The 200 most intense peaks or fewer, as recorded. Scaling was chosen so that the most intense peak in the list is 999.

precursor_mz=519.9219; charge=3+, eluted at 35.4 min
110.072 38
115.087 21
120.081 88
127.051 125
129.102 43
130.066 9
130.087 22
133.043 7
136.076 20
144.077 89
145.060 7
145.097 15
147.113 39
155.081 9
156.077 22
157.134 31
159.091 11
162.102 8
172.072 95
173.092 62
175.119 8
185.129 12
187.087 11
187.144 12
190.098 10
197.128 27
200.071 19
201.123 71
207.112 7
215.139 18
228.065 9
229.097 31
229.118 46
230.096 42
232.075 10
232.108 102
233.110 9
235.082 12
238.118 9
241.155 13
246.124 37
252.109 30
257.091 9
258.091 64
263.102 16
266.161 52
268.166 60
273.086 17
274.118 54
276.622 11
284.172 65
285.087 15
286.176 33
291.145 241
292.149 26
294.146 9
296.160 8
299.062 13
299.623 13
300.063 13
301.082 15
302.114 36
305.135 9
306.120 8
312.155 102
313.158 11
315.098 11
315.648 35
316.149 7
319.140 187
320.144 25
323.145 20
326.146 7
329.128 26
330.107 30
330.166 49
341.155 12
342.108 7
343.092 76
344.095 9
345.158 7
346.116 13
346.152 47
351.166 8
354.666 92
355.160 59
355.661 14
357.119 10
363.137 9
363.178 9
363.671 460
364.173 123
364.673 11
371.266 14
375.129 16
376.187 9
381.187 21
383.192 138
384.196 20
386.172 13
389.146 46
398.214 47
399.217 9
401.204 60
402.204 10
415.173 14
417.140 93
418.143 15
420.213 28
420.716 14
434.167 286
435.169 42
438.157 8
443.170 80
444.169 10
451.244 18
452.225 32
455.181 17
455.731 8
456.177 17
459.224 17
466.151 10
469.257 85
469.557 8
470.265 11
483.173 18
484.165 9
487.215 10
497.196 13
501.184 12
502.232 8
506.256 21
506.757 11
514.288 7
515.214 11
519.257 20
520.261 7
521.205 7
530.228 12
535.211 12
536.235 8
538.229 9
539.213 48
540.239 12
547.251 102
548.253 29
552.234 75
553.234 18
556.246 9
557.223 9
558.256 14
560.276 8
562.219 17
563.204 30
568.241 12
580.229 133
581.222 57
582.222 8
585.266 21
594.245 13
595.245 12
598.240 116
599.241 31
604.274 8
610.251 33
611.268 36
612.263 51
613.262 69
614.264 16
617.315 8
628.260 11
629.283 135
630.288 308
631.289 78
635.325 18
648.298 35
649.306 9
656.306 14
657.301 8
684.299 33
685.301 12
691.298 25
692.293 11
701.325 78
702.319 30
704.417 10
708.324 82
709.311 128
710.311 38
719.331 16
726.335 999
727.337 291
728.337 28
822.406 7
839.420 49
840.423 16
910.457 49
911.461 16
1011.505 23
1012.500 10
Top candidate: [Carbamidomethyl]-NFDLTAIPC[Carbamidomethyl]ANHK (fairly high, 90%)
Elemental formula: C67H104N20O21S
Monoisotopic mass: 1556.7406 Da
Backbone bonds with an ion: 11 of 12
Taxon: Homo sapiens
Precursor neutral mass: 1556.744 Da
Residues whose order the peaks leave open: C9-A10
Annotation: 110.072 = Imm-H; 120.081 = Imm-F; 129.102 = y1-H2O+; 130.087 = y1-NH3+; 133.043 = Imm-C(cam); 144.077 = a1+; 145.097 = TA-CO internal; 147.113 = y1+; 155.081 = TA-H2O internal; 157.134 = AI-CO internal; 172.072 = b1+; 173.092 = TA internal; 185.129 = AI internal; 187.144 = LT-CO internal; 197.128 = LT-H2O internal; 201.123 = DL-CO internal; 215.139 = LT internal; 229.118 = DL internal; 230.096 = PC[Carbamidomethyl]-CO internal; 232.075 = C[Carbamidomethyl]A internal; 252.109 = NH internal; 258.091 = PC[Carbamidomethyl] internal; 263.102 = FD internal; 266.161 = y2-H2O+; 268.166 = LTA-H2O internal; 284.172 = y2+; 286.176 = LTA internal; 291.145 = a2+; 292.149 = a2+ isotope; 302.114 = b2-NH3+; 312.155 = DLT-H2O internal; 313.158 = DLT-H2O internal isotope; 319.140 = b2+; 320.144 = b2+ isotope; 323.145 = ANH internal; 329.128 = PC[Carbamidomethyl]A internal; 330.166 = DLT internal; 346.116 = C[Carbamidomethyl]AN internal; 355.160 = y6-NH3++; 355.661 = y6-NH3++ isotope; 363.671 = y6++; 364.173 = y6++ isotope; 364.673 = y6++ 2nd isotope; 376.187 = FDL internal; 381.187 = y3-NH3+; 398.214 = y3+; 399.217 = y3+ isotope; 401.204 = DLTA internal; 402.204 = DLTA internal isotope; 417.140 = b3-NH3+; 418.143 = b3-NH3+ isotope; 420.213 = y7++; 420.716 = y7++ isotope; 434.167 = b3+; 435.169 = b3+ isotope; 443.170 = PC[Carbamidomethyl]AN internal; 451.244 = y4-H2O+; 452.225 = y4-NH3+; 455.731 = y8++; 483.173 = C[Carbamidomethyl]ANH internal; 506.256 = y9++; 506.757 = y9++ isotope; 519.257 = a4+; 520.261 = a4+ isotope; 530.228 = b4-NH3+; 547.251 = b4+; 548.253 = b4+ isotope; 580.229 = PC[Carbamidomethyl]ANH internal; 629.283 = y5+; 630.288 = b5-H2O+; 631.289 = b5-H2O+ isotope; 648.298 = b5+; 649.306 = b5+ isotope; 701.325 = b6-H2O+; 709.311 = y6-NH3+; 710.311 = y6-NH3+ isotope; 719.331 = b6+; 726.335 = y6+; 727.337 = y6+ isotope; 728.337 = y6+ 2nd isotope; 839.420 = y7+; 840.423 = y7+ isotope; 910.457 = y8+; 911.461 = y8+ isotope; 1011.505 = y9+; 1012.500 = y9+ isotope

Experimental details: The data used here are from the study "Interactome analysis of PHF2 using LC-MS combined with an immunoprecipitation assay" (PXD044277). The sample was sourced from Homo sapiens. Conditions of this sample: strain: HepG2; material: cells; genotype: overexpression of Flag/SBP-tagged PHF2; extract: streptavidin affinity pull-down; treatment: bait: Flag/SBP-PHF2. Cleavage enzyme: trypsin. Instrument: Q Exactive, HCD.